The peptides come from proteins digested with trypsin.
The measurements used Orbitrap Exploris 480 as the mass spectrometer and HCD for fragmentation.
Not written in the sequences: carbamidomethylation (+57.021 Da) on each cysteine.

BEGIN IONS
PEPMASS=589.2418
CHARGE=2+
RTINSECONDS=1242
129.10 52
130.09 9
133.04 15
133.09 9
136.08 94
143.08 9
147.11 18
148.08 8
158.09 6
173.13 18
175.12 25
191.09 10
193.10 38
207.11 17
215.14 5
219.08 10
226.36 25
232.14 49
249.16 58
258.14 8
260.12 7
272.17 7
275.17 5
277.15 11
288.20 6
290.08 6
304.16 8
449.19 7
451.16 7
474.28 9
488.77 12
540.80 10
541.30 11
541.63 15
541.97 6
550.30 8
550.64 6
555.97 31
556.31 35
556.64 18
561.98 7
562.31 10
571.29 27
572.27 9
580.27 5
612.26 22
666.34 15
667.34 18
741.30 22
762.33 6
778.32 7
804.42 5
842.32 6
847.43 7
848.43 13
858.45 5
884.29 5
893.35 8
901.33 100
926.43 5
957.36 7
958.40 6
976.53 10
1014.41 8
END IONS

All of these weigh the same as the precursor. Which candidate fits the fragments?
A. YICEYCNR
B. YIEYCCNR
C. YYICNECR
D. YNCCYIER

Answer: A, YICEYCNR. Matched b and y fragment ions: 8 for A, 6 for B, 2 for C and 3 for D.

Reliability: firm
Marked peaks: 175.12 is y1, 449.19 is y3, 612.26 is y4, 741.30 is y5, 901.33 is y6, 451.16 is y6(2+), 1014.41 is y7, 277.15 is b2, 158.09 is y1-NH3, 884.29 is y6-NH3, 249.16 is a2, 133.04 is imm. C(cam), 136.08 is imm. Y